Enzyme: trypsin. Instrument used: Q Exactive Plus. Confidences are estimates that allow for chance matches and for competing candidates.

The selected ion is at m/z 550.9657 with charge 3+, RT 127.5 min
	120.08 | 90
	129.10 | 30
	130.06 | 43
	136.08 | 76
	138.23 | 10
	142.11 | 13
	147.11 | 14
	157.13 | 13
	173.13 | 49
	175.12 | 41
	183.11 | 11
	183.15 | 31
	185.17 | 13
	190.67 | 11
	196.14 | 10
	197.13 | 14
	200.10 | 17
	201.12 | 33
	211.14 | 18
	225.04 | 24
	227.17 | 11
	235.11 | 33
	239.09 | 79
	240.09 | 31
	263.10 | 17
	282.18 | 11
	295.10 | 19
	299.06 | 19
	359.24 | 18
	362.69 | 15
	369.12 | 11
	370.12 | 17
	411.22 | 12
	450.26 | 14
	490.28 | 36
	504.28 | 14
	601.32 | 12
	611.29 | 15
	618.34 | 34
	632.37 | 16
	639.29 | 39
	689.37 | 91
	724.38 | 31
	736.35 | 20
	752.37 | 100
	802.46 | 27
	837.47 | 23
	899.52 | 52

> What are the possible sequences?
FRDGYLPIAQMLAR
Conf.: 99%

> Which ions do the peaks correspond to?
752.37 (b6+), 689.37 (y6+), 120.08 (immonium F), 136.08 (immonium Y), 899.52 (y8+), 175.12 (y1+), 639.29 (b5+), 490.28 (y4+), 618.34 (y5+), 183.15 (int. LP-CO), 724.38 (a6+), 802.46 (y7+), 359.24 (y3+), 211.14 (int. LP), 200.10 (int. AQ), 611.29 (a5+), 450.26 (y8++), 601.32 (y5-NH3+), 282.18 (int. PIA)

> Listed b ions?
b5 and b6.

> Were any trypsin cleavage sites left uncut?
1 left uncut: after R2.

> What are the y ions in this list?
y1, y3, y4, y5, y6, y7 and y8.

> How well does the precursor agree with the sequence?
theoretical_mz=550.9643; error=+2.5 ppm.